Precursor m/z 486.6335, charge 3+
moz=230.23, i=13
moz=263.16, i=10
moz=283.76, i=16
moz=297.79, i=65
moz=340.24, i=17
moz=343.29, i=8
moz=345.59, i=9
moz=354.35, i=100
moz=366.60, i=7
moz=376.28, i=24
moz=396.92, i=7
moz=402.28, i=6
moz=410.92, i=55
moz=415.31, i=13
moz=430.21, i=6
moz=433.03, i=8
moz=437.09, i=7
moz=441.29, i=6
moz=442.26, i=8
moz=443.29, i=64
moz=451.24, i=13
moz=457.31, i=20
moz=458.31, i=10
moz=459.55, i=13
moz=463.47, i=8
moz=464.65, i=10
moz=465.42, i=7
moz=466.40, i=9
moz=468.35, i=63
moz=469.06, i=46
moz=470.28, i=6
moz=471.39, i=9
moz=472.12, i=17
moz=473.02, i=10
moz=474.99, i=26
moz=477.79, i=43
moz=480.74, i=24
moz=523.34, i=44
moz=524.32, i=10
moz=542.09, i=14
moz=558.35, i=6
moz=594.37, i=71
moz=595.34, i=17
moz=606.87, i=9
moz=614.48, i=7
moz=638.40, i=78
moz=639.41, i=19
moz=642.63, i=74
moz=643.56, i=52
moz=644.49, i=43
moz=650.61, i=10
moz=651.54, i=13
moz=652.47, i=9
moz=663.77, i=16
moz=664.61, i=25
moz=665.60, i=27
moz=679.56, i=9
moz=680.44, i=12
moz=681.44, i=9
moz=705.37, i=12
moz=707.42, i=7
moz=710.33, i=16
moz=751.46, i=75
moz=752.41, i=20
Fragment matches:
mz,ion
376.28,y1 +K(+229.16)
523.34,y2 +F
638.40,y3 +D
751.46,y4 +L
433.03,y5^2+ +L
558.35,y7^2+ +NH
343.29,b1 +(+229.16)-L
457.31,b2 +N
594.37,b3 +H
297.79,b3^2+
707.42,b4 +L
354.35,b4^2+
410.92,b5^2+ +L
468.35,b6^2+ +D
542.09,b7^2+ +F
480.74,precursor-H2O^3+
524.32,y2 iso1
595.34,b3 iso1
639.41,y3 iso1
752.41,y4 iso1
Best candidate: (+229.16)-LNHLLDFK(+229.16)
Confidence: 0.99
Modified residues: a TMT 6/10/11-plex tag on the N-terminus and a TMT 6/10/11-plex tag on K8 | Chemical formula: C63[13C]8H114N14[15N]2O16 | Matched intensity: 49% | Protein: X-linked retinitis pigmentosa GTPase regulator-interacting protein 1 (Rpgrip1, Q9EPQ2) | Position in protein: 525-532 | Taxon: Mus musculus | Measured neutral mass: 1456.879 Da

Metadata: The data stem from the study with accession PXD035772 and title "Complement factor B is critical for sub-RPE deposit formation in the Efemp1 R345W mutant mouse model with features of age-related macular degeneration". Species sampled: Mus musculus. Enzyme used for proteolysis: trypsin. Acquired on Orbitrap Fusion Lumos with CID. Expect fragment mass errors of up to 0.5 m/z.